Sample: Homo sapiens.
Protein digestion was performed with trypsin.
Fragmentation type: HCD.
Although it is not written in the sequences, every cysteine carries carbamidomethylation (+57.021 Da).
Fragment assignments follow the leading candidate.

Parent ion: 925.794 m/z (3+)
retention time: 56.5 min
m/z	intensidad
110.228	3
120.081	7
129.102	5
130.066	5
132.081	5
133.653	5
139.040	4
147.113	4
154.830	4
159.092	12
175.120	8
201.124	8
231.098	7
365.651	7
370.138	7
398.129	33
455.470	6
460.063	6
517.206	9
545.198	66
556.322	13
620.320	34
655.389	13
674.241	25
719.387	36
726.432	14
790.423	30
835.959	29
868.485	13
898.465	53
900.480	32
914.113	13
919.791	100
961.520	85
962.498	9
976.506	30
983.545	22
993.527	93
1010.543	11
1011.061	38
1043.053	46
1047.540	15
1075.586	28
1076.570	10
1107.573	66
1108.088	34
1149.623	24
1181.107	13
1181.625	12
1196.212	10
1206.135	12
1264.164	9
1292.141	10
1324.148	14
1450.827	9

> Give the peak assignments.
175.12 = y1 +R; 620.32 = y5; 719.39 = y6 +V; 790.42 = y7 +A; 976.51 = y8 +W; 1047.54 = y9 +A; 835.96 = y15++; 900.48 = y16++ +E; 993.53 = y17++ +W; 1043.05 = y18++ +V; 1107.57 = y19++ +E; 1181.11 = y20++ +F; 1324.15 = y23++ +GDN; 556.32 = y5-CH4SO; 655.39 = y6-CH4SO; 983.55 = y9-CH4SO; 868.49 = y16-CH4SO++; 961.52 = y17-CH4SO++; 1011.06 = y18-CH4SO++; 398.13 = b4-NH3; 545.20 = b5-NH3; 674.24 = b6-NH3; 1292.14 = b23-H2O++; 919.79 = prec-H2O+++; 201.12 = internal LS; 120.08 = Imm-F; 159.09 = Imm-W

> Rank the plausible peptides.
QGDNFEVWERPLSGLAWAVAM[+15.9949]INR
Reliability: firm

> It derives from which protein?
Alpha-galactosidase A (GLA, P06280), residues 333 to 356.

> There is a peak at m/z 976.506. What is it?
m/z 976.506 represents y8, namely the last 8 residues (WAVAMINR), charge 1+.

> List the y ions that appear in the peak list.
y1, y5, y6, y7, y8, y9, y15, y16, y17, y18, y19, y20 and y23.